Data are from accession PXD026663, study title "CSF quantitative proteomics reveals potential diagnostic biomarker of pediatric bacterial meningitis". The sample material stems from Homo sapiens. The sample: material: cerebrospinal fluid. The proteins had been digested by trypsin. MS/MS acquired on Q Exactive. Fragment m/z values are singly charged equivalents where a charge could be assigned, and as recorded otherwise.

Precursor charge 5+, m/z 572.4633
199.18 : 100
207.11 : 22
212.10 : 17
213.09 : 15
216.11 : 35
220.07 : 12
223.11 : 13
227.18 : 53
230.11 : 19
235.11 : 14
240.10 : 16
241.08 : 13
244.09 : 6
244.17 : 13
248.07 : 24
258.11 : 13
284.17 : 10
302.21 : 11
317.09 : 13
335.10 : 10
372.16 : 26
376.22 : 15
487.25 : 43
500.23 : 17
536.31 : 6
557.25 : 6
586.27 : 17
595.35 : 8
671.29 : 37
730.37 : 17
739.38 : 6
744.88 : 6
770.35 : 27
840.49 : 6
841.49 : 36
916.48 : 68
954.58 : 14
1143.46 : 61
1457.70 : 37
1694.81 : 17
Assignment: (+57.02)-WQQGNVFSC(+57.02)SVMHEALHNHYTQK, tentative
Peaks accounted for:
199.18 : 100 [n/a]
207.11 : 22 [n/a]
212.10 : 17 [n/a]
213.09 : 15 [n/a]
216.11 : 35 [a1]
220.07 : 12 [n/a]
223.11 : 13 [n/a]
227.18 : 53 [n/a]
230.11 : 19 [n/a]
235.11 : 14 [n/a]
240.10 : 16 [n/a]
241.08 : 13 [n/a]
244.09 : 6 [n/a]
244.17 : 13 [n/a]
248.07 : 24 [n/a]
258.11 : 13 [n/a]
284.17 : 10 [n/a]
302.21 : 11 [n/a]
317.09 : 13 [SC(+57.02)S-H2O internal]
335.10 : 10 [SC(+57.02)S internal]
372.16 : 26 [b2]
376.22 : 15 [y3]
487.25 : 43 [n/a]
500.23 : 17 [b3]
536.31 : 6 [n/a]
557.25 : 6 [b4]
586.27 : 17 [n/a]
595.35 : 8 [n/a]
671.29 : 37 [b5]
730.37 : 17 [n/a]
739.38 : 6 [n/a]
744.88 : 6 [n/a]
770.35 : 27 [b6]
840.49 : 6 [n/a]
841.49 : 36 [n/a]
916.48 : 68 [n/a]
954.58 : 14 [n/a]
1143.46 : 61 [n/a]
1457.70 : 37 [n/a]
1694.81 : 17 [y14]